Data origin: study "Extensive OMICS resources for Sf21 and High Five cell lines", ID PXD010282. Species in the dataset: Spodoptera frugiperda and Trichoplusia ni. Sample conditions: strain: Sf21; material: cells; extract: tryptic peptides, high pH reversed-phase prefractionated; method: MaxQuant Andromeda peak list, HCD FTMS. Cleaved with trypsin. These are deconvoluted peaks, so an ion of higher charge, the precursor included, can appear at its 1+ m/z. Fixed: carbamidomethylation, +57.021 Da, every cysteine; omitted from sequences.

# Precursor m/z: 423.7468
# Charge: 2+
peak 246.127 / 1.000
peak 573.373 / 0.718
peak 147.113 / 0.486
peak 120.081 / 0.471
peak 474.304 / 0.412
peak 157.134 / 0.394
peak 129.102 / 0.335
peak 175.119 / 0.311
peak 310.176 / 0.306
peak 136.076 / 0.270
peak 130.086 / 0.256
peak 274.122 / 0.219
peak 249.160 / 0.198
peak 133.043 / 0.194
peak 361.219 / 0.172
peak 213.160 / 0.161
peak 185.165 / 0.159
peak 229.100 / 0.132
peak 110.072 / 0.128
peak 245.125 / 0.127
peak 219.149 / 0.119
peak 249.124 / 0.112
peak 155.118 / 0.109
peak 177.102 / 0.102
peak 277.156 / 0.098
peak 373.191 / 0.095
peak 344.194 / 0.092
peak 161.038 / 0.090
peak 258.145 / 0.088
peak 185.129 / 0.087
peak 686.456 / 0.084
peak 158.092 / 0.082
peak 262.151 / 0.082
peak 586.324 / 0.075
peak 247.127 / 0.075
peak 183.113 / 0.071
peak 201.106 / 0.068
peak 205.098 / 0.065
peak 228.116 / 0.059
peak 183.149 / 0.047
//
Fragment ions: y1 +R 175.119; y2 +S 262.151; y3 +V 361.219; y4 +I 474.304; y5 +V 573.373; y6 +L 686.456; b2 +CL 274.122; b3 +V 373.191; y1-NH3 158.092; y2-NH3 245.125; y3-NH3 344.194; a1 133.043; a2 246.127; internal LV-CO 185.165; internal LV 213.160
Proposed peptide: CLVIVSR
Match confidence: confident, 99%
Mods: only the fixed ones; Chemical formula: C36H67N11O10S; Theoretical neutral mass: 845.4793 Da; Precursor error: -0.3 ppm; Share of listed intensity explained: 48%; Backbone bonds with an ion: 6 of 6; Stretches of unproven order: none